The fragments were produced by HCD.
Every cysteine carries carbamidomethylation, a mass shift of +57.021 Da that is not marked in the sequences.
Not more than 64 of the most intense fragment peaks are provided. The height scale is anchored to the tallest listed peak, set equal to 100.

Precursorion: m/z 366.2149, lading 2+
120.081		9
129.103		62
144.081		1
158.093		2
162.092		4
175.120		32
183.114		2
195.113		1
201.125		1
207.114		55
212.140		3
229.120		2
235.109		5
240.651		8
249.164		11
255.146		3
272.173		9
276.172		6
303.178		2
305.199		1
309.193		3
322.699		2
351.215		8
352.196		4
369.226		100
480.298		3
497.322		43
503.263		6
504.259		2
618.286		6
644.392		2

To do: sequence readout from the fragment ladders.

Precursor m/z 366.2149, charge 2+, neutral mass 730.415 Da.

Starting from water plus a proton (19.018), the y series reads from the C-terminus:
y1 175.120: +156.102 = R
y2 272.173: +97.053 = P
y3 369.226: +97.053 = P
y4 497.322: +128.096 = K
y5 644.392: +147.070 = F
Final y -> MH+: 87.03 = S

Peptide matched to the spectrum: SFKPPR, computed mass 730.413 Da.

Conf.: very high
Fragment assignments:
120.081,immonium F
158.093,y1-17
175.120,y1
195.113,int PP
207.114,a2
235.109,b2
240.651,y4-17(2+)
249.164,y4(2+)
255.146,y2-17
272.173,y2
276.172,int FK
322.699,y5(2+)
351.215,y3-18
352.196,y3-17
369.226,y3
480.298,y4-17
497.322,y4
644.392,y5